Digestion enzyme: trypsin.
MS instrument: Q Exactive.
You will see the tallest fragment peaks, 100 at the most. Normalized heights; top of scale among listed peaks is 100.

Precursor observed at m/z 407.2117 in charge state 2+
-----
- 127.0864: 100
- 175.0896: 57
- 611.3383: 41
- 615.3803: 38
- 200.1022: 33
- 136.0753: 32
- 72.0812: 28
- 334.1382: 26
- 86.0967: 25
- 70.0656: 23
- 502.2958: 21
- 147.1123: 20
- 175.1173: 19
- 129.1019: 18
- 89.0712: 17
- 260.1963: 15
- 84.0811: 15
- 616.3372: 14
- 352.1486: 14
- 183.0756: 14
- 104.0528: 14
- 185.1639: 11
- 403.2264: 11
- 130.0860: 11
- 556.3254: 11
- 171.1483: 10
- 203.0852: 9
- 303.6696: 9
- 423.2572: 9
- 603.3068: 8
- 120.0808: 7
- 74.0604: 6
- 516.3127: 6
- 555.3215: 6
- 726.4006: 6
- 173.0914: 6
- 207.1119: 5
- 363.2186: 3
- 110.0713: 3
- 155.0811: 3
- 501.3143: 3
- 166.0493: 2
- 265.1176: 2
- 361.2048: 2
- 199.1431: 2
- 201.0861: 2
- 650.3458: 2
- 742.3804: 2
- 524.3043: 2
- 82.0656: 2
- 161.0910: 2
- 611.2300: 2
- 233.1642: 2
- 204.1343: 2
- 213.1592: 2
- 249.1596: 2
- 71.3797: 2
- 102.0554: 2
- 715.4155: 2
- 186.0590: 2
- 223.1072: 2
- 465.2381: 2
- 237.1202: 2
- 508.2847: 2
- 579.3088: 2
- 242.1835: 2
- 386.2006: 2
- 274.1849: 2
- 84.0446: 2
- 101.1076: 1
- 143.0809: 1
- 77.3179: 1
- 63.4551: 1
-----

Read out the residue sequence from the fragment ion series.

For the precursor at m/z 407.2117 in charge state 2+, the neutral mass is 812.409 Da.

Series: y; read from: C-terminus; start: water plus a proton (19.018):
y1 147.1123: +128.0945 = K
y2 260.1963: +113.0840 = L/I
y3 423.2572: +163.0609 = Y
y4 524.3043: +101.0471 = T
y5 611.3383: +87.0340 = S
y6 742.3804: +131.0421 = M
Gap between the last y ion and the whole peptide (MH+): 71.04 = A

So the match is AMSTYLK, and its mass works out to 812.410 Da. The steps do not tell L from I, so the letters chosen there are not shown by the ladders.

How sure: near certain
Fragment ions: 74.0604 imm(T), 84.0811 imm(K-17), 86.0967 imm(L/I), 101.1076 imm(K), 104.0528 imm(M), 129.1019 y1-18, 130.0860 y1-17, 136.0753 imm(Y), 147.1123 y1, 175.0896 a2, 203.0852 b2, 242.1835 y2-18, 260.1963 y2, 334.1382 internal STY-18, 352.1486 internal STY, 423.2572 y3, 524.3043 y4, 611.3383 y5, 742.3804 y6